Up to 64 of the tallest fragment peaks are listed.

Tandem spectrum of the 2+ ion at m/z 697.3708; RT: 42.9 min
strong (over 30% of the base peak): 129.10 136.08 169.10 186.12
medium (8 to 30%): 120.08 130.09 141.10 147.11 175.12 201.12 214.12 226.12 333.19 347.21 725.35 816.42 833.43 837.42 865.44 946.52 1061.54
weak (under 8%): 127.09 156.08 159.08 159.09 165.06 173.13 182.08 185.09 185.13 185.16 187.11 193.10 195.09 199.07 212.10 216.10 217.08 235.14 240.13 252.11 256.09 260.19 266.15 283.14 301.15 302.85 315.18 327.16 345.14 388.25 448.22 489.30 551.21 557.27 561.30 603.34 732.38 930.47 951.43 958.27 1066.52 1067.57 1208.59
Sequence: GKFDITENTQLK
P(correct): 0.99
Formula: C61H100N16O21
Calculated monoisotopic mass: 1392.7249 Da
Precursor error: +1.5 ppm
Explained intensity: 48%
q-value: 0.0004
Precursor neutral mass: 1392.727 Da
Order not shown by the fragments: G1-K2
Annotated peaks:
m/z 147.11: y1+ +K
m/z 260.19: y2+ +L
m/z 388.25: y3+ +Q
m/z 489.30: y4+ +T
m/z 603.34: y5+ +N
m/z 732.38: y6+ +E
m/z 833.43: y7+ +T
m/z 946.52: y8+ +I
m/z 1061.54: y9+ +D
m/z 1208.59: y10+ +F
m/z 186.12: b2+ +GK
m/z 333.19: b3+ +F
m/z 448.22: b4+ +D
m/z 561.30: b5+ +I
m/z 129.10: y1-H2O+
m/z 130.09: y1-NH3+
m/z 169.10: b2-NH3+
m/z 315.18: b3-H2O+
m/z 345.14: internal TEN
m/z 120.08: imm. F

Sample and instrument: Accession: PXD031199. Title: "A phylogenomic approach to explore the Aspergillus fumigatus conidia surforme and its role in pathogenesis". Digest: trypsin. Analysis was carried out on Q Exactive HF.